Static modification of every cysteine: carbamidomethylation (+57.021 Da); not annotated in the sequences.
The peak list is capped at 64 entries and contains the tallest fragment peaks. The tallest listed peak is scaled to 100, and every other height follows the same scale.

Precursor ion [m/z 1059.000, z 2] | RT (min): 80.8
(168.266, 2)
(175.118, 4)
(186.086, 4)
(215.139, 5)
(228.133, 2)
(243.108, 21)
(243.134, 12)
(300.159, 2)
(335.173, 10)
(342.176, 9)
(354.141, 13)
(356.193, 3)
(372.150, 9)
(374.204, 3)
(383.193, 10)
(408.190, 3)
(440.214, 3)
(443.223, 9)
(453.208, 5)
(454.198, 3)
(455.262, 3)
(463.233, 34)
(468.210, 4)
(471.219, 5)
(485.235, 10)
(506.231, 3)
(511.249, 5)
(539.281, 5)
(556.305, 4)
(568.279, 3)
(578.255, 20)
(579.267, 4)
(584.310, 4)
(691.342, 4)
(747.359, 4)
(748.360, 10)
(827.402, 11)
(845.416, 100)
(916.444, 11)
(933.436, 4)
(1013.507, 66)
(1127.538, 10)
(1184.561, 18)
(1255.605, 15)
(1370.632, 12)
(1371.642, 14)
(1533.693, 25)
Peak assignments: y3 = 335.173; y5 = 463.233; y6 = 578.255; y7 = 691.342; y8 = 748.360; y9 = 845.416; y10 = 916.444; y11 = 1013.507; y12 = 1127.538; y13 = 1184.561; y14 = 1255.605; y15 = 1370.632; y16 = 1533.693; b2 = 243.134; b3 = 300.159; b5 = 485.235; b6 = 584.310; b7 = 747.359; b9 = 933.436; y9-H2O = 827.402; b5-NH3 = 468.210; a2 = 215.139; a6 = 556.305; GQ internal = 186.086; QV internal = 228.133; GGQ internal = 243.108; GGQV internal = 342.176; EGGQ internal = 372.150; PGLD internal = 383.193; PGLDG internal = 440.214; PGLDGA internal = 511.249; y15 isotope = 1371.642
Top hit: LEGGQVYDAGNPAPGLDGAGMK (confidence 0.99)
Molecular formula: C90H141N25O32S
Calculated mass: 2115.9895 Da
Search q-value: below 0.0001
Organism: Ruegeria pomeroyi
Measured neutral mass: 2115.985 Da
Stretches of unproven order: L1-E2, G4-Q5, G18-A19, G20-K22

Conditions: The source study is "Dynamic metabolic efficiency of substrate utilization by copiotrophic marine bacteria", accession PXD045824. Species in the dataset: Alteromonas macleodii and Ruegeria pomeroyi DSS-3. Sample details: strain: DSS-3; material: cells; medium: acetate. Protease: trypsin. These spectra were measured on Orbitrap Fusion.